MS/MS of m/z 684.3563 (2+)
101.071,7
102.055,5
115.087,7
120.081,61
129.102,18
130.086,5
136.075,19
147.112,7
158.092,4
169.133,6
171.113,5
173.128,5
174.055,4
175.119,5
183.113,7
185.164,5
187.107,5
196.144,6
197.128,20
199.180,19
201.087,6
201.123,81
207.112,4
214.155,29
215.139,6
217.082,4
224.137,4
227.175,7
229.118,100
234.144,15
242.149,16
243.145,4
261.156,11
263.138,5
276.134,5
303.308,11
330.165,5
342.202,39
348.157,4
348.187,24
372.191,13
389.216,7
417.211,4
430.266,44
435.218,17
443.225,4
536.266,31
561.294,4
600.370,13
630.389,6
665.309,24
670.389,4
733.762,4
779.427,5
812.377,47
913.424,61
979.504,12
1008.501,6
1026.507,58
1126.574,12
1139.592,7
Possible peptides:
#1 DLILTFETSSGGK (confidence 99%)
PTMs: none
Molecular formula: C60H98N14O22
Calculated monoisotopic mass: 1366.6980 Da
Backbone bonds with an ion: 10 of 12
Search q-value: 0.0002
Source protein: Matrilin-3 (MATN3, A0A2B4SV97)
Location: 195-207
Taxon: Stylophora pistillata
Precursor neutral mass: 1366.698 Da
Order taken from the database: D1-L2
Peak assignments: y1 = 147.112; y3 = 261.156; y4 = 348.187; y5 = 435.218; y6 = 536.266; y7 = 665.309; y8 = 812.377; y9 = 913.424; y10 = 1026.507; y11 = 1139.592; b2 = 229.118; b3 = 342.202; y1-H2O = 129.102; y1-NH3 = 130.086; y2-NH3 = 187.107; y3-H2O = 243.145; y5-H2O = 417.211; y10-H2O = 1008.501; y11-H2O 2+ = 561.294; a2 = 201.123; int(LT-H2O) = 197.128; int(LI-CO) = 199.180; int(LT) = 215.139; int(LI) = 227.175; Imm-E = 102.055; Imm-F = 120.081

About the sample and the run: The digestion used trypsin. Analysis was carried out on Q Exactive HF.